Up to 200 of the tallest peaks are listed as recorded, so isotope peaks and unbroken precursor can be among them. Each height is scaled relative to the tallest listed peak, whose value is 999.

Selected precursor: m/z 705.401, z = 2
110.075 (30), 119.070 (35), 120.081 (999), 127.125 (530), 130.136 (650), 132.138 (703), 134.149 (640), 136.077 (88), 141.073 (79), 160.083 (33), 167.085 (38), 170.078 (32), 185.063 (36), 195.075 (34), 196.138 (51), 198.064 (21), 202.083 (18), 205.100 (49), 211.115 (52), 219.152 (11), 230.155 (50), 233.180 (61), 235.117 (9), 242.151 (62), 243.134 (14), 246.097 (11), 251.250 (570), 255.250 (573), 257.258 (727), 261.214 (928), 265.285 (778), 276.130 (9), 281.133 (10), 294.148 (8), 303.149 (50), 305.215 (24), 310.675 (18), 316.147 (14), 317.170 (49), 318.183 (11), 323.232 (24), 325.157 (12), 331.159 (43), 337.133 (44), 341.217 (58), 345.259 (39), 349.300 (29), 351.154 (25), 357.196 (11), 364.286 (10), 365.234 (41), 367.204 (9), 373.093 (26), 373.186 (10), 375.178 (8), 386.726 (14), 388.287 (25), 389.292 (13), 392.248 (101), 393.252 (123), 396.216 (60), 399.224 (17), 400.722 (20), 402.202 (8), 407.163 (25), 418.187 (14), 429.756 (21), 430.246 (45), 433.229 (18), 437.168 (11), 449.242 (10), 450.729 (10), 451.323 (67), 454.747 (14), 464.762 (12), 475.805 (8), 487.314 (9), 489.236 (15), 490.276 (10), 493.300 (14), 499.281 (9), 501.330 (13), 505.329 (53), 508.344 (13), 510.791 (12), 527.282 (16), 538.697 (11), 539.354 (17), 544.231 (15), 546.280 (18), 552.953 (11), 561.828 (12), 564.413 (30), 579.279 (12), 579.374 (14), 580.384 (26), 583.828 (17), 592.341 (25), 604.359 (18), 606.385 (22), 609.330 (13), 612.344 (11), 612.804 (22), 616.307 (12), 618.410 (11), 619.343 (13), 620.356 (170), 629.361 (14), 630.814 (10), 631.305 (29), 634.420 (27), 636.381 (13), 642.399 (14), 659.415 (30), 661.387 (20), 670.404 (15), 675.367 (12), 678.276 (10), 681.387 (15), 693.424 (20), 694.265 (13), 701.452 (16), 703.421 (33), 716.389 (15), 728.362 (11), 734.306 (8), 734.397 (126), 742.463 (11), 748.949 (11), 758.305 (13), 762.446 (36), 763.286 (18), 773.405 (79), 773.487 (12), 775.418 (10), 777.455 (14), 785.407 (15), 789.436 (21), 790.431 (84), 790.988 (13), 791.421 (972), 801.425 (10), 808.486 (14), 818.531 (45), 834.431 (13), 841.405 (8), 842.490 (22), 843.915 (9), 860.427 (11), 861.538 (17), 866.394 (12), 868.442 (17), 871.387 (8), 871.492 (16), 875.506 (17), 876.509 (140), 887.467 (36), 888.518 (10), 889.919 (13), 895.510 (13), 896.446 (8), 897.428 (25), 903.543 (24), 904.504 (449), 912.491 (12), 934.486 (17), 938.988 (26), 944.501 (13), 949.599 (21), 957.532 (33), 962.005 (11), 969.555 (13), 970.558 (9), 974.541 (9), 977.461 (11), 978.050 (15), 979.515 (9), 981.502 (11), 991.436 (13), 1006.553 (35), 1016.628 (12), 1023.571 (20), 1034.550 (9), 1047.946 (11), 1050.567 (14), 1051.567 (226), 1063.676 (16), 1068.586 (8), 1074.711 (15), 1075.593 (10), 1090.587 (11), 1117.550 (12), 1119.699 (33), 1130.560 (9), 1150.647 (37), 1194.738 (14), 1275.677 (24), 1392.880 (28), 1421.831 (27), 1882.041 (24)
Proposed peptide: (+304.21)-SIDNGIFVQL
Match confidence: 0.99
Mods: a TMTpro tag on the N-terminus
Matched intensity: 46%
Bond coverage: 8 of 9
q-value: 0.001
From protein: Syndecan binding protein (Sdcbp, G3HD57)
Peptide ends: one end was not made by the enzyme
Order taken from the database: Q9-L10
Fragment assignments:
392.248  b1
505.329  b2
620.356  b3
734.397  b4
791.421  b5
904.504  b6
1051.567  b7
1150.647  b8
242.151  y2-H2O
243.134  y2-NH3
341.217  y3-H2O
487.314  b2-H2O
716.389  b4-H2O
773.405  b5-H2O
887.467  b6-NH3
1034.550  b7-NH3
876.509  a6
1023.571  a7
318.183  int. GIF
120.081  F immonium
305.215  cleaved tag
127.125  reporter
130.136  reporter
132.138  reporter
134.149  reporter

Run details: Sample from Cricetulus griseus. Protein digestion was performed with trypsin. The experiment used timsTOF Pro as its mass spectrometer.